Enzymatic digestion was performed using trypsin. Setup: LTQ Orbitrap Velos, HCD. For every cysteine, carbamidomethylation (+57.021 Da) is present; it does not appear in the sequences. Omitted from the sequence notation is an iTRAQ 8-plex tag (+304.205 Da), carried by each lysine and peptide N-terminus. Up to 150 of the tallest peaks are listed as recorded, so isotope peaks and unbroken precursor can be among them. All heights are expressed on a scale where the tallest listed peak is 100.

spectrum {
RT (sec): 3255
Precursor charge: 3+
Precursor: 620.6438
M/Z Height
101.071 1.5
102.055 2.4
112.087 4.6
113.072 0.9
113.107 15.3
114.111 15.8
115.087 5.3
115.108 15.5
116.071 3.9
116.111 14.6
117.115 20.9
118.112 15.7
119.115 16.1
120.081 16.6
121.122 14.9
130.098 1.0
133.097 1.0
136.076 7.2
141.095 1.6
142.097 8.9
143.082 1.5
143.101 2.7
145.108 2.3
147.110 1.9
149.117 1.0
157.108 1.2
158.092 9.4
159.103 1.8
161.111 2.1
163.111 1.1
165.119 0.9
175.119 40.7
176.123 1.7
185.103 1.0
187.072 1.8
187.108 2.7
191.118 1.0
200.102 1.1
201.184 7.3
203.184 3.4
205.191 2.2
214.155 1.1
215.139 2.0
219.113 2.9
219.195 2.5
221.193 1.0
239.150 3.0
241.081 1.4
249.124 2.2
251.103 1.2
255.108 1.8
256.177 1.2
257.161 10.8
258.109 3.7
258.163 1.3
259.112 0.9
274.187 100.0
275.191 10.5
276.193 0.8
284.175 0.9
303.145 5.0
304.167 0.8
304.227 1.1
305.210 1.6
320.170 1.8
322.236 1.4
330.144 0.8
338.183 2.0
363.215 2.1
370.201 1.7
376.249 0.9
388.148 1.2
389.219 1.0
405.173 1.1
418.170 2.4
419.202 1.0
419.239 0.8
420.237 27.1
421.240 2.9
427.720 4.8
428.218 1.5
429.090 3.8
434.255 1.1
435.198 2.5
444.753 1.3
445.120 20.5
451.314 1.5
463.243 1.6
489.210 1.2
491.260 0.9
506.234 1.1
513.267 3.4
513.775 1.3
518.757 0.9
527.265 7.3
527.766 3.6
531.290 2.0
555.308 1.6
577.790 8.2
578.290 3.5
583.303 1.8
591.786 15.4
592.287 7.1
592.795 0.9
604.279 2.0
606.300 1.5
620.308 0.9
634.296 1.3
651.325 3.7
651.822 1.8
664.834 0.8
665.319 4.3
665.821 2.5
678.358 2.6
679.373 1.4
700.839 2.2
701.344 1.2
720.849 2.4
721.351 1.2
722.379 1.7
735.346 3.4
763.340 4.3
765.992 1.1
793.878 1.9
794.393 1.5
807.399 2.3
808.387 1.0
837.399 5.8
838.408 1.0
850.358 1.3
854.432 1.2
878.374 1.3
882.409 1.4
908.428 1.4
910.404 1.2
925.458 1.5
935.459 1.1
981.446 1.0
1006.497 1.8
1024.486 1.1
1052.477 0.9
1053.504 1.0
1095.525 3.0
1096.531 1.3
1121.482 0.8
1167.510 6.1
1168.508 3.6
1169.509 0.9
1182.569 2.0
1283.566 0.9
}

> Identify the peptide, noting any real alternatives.
1. DYRDAQEFAADVR, probability 0.99

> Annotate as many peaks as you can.
101.071	imm(Q)
102.055	imm(E)
112.087	imm(R-NH3)
113.107	tag reporter
114.111	tag reporter
115.087	internal-AA-CO
115.108	tag reporter
116.111	tag reporter
117.115	tag reporter
118.112	tag reporter
119.115	tag reporter
121.122	tag reporter
136.076	imm(Y)
143.082	internal-AA
157.108	y1-H2O
158.092	y1-NH3
175.119	y1
176.123	y1 13C
187.072	internal-DA
191.118	internal-FA-CO
200.102	internal-AQ
219.113	internal-FA
256.177	y2-H2O
257.161	y2-NH3
258.109	internal-QE
258.163	y2-NH3 13C
259.112	internal-QE 13C
274.187	y2
275.191	y2 13C
276.193	y2 13C2
305.210	whole tag
320.170	internal-YR
370.201	b3(2+)
389.219	y3
405.173	internal-QEF
419.202	b4-NH3(2+)
420.237	b1
421.240	b1 13C
427.720	b4(2+)
428.218	b4(2+) 13C
435.198	internal-YRD
463.243	b5(2+)
506.234	internal-YRDA
518.757	b6-NH3(2+)
527.265	b6(2+)
527.766	b6(2+) 13C
531.290	y5
555.308	a2
583.303	b2
591.786	b7(2+)
592.287	b7(2+) 13C
592.795	b7(2+) 13C2
665.319	b8(2+)
665.821	b8(2+) 13C
678.358	y6
679.373	y6 13C
700.839	b9(2+)
701.344	b9(2+) 13C
720.849	y12(2+)
721.351	y12(2+) 13C
722.379	b3-NH3
793.878	b11(2+)
794.393	b11(2+) 13C
807.399	y7
837.399	b4-NH3
838.408	b4-NH3 13C
854.432	b4
908.428	b5-NH3
925.458	b5
935.459	y8
1006.497	y9
1182.569	b7

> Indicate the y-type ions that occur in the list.
y1, y2, y3, y5, y6, y7, y8, y9 and y12.

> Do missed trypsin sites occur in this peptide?
The enzyme failed to cut after R3, giving a count of 1.

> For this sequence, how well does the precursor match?
Using the theoretical m/z of 620.6445, one obtains an error of -1.1 ppm.

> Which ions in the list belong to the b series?
b1, b2, b3, b4, b5, b6, b7, b8, b9 and b11.